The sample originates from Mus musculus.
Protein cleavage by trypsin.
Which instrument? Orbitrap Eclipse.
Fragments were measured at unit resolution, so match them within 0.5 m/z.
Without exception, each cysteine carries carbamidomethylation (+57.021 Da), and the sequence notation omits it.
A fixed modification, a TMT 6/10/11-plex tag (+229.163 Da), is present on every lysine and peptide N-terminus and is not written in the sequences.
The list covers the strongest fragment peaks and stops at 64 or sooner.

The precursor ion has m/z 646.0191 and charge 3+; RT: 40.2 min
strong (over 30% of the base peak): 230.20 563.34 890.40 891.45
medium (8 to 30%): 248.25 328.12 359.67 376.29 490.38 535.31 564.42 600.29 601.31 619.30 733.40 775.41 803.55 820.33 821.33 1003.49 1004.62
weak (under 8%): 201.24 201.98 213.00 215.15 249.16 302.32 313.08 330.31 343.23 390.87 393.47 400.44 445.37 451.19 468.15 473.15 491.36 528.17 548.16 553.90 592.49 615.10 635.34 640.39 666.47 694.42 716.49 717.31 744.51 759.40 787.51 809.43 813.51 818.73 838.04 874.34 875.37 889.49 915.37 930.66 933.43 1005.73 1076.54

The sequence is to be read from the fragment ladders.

Since the precursor at m/z 646.0191 has charge 3+, its neutral mass is 1935.035 Da.

y ions read from the C-terminal end; the starting point is water plus a proton (19.018):
y1 376.29: +357.27 = K(+229.16)
y2 490.38: +114.09 = N
y3 619.30: +128.92 = E
y4 733.40: +114.10 = N
y5 820.33: +86.93 = S
y6 933.43: +113.10 = L/I
End of the y ladder to MH+: 1002.61 = a gap, not read here

With a proton (1.007) as the starting point, the b ladder from the N-terminus reads:
b1 343.23: +342.22 = L/I with the terminal +229.16
b3 563.34: +220.11 = a gap that could be G + Y
b5 775.41: +212.07 = a gap that could be D + P, or L/I + V
b6 890.40: +114.99 = D
b7 1003.49: +113.09 = L/I

These steps get as far as L{220.11}{212.07}DLLSNENK, leaving the gaps open. Each L may be isoleucine.

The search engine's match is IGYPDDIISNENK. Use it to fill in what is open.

220.11: GY, 220.085 by calculation
212.07: PD, 212.080 by calculation
Calculated mass 1935.036 Da; observed 1935.035 Da.

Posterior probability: 0.99
Fragment ions:
376.29	y1
490.38	y2
619.30	y3
733.40	y4
820.33	y5
933.43	y6
343.23	b1
563.34	b3
775.41	b5
890.40	b6
1003.49	b7
601.31	y3-18
535.31	a3
491.36	y2 iso1
564.42	b3 iso1
821.33	y5 iso1
891.45	b6 iso1
1004.62	b7 iso1